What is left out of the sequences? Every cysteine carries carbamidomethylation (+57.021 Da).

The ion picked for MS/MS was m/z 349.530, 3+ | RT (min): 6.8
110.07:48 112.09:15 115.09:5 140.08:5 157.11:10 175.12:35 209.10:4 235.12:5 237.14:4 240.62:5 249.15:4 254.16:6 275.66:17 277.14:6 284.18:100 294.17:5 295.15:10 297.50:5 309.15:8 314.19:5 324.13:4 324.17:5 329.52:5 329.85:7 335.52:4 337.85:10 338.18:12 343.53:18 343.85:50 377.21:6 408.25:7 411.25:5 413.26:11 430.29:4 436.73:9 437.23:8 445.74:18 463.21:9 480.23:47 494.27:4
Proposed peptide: RHADHVRR
Match confidence: 98%
Other possibilities: none found
Monoisotopic mass: 1045.5642 Da | Bonds covered: 5 of 7 | Species: Homo sapiens | Stretches of unproven order: A3-D4, V6-R7
Peak annotations: 110.07 imm(H) | 112.09 imm(R-NH3) | 157.11 y1-H2O | 175.12 y1 | 209.10 internal HA | 237.14 internal HV | 240.62 b4 2+ | 275.66 y4-NH3 2+ | 277.14 b2-NH3 | 284.18 y4 2+ | 294.17 b2 | 297.50 y7 3+ | 309.15 b5 2+ | 314.19 y2-NH3 | 324.13 internal HAD | 343.53 precursor-H2O 3+ | 343.85 precursor-NH3 3+ | 377.21 y6 2+ | 413.26 y3-NH3 | 430.29 y3 | 436.73 b7 2+ | 437.23 y7-NH3 2+ | 445.74 y7 2+ | 463.21 b4-NH3 | 480.23 b4

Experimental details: The sample is from Homo sapiens. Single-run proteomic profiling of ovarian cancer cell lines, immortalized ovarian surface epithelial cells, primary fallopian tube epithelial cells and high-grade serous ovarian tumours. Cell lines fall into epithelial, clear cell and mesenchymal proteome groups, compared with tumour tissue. Experimental condition: material: cell line; clinical group: cervical cancer; strain: ME180C13. Cleaved with trypsin. Fragmentation: HCD.